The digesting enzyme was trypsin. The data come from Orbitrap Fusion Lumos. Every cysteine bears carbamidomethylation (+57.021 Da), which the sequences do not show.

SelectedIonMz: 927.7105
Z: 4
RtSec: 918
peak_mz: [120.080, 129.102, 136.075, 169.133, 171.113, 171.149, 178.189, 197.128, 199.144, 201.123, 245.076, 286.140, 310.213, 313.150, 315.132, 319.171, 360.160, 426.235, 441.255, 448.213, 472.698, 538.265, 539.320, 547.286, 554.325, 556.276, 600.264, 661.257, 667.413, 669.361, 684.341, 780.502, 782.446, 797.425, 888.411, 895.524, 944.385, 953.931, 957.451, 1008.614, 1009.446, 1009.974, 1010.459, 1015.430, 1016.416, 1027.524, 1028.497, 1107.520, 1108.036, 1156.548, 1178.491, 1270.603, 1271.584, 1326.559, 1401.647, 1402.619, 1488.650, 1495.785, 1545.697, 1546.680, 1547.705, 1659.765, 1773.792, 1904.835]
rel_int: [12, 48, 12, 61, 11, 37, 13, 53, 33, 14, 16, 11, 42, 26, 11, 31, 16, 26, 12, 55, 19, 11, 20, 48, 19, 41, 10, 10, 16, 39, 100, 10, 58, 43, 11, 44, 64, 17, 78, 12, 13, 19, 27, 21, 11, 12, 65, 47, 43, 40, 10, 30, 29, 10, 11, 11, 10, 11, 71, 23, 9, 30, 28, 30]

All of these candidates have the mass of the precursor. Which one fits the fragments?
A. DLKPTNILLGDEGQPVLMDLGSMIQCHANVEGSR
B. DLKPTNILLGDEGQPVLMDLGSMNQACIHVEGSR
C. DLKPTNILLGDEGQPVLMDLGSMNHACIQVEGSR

Option B. The counts of b and y ions that match are 15 for A, 20 for B and 16 for C.

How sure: 99%
Fragment matches:
684.341	y6
957.451	y8
1545.697	y14
1028.497	y9
169.133	internal PV-CO
782.446	b7
448.213	y4
197.128	internal PV
547.286	y5
1107.520	y20++
895.524	b8
797.425	y7
310.213	internal PVL
556.276	internal PVLMD
1156.548	y10
669.361	b6
319.171	y3
1904.835	y17
1270.603	y11
1773.792	y16
313.150	internal PTN
426.235	internal PTNI
539.320	internal PTNIL
245.076	internal DE
360.160	internal LMD
201.123	a2
1009.446	y18++
441.255	internal PVLM
1008.614	b9
315.132	internal EGQ
171.113	internal LG
286.140	internal LGD
1401.647	y12
1488.650	y13